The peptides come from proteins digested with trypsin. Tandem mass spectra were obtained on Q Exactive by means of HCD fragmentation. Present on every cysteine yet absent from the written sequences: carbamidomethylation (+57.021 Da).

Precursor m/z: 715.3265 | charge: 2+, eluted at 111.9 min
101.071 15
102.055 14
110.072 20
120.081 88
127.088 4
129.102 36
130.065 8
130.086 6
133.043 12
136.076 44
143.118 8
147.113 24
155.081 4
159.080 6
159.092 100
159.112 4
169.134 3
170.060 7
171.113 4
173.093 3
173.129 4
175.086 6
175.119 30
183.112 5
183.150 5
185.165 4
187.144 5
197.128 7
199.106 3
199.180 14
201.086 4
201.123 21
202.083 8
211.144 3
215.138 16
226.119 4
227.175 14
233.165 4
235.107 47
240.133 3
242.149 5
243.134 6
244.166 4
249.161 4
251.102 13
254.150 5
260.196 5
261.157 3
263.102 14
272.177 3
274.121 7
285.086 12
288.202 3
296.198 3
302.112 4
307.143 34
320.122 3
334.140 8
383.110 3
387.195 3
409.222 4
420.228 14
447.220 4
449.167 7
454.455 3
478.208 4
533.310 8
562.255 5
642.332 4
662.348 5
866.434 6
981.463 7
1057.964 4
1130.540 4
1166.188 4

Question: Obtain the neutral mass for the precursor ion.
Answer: The expression (m/z − 1.00728) × 2 evaluates to 1428.638 Da.

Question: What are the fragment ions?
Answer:
147.113,y1
307.143,y2
420.228,y3
533.310,y4
662.348,y5
866.434,y7
981.463,y8
263.102,b2
129.102,y1-H2O
130.086,y1-NH3
235.107,a2
199.180,int. II-CO
215.138,int. EI-CO
227.175,int. II
243.134,int. EI
274.121,int. IC
302.112,int. WD
320.122,int. DGF
334.140,int. GFE
447.220,int. GFEI
449.167,int. DGFE
102.055,imm. E
120.081,imm. F
133.043,imm. C(cam)
159.092,imm. W

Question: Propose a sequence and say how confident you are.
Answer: DFWDGFEIICK
Est. probability: 99%

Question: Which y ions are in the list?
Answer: y1, y2, y3, y4, y5, y7 and y8.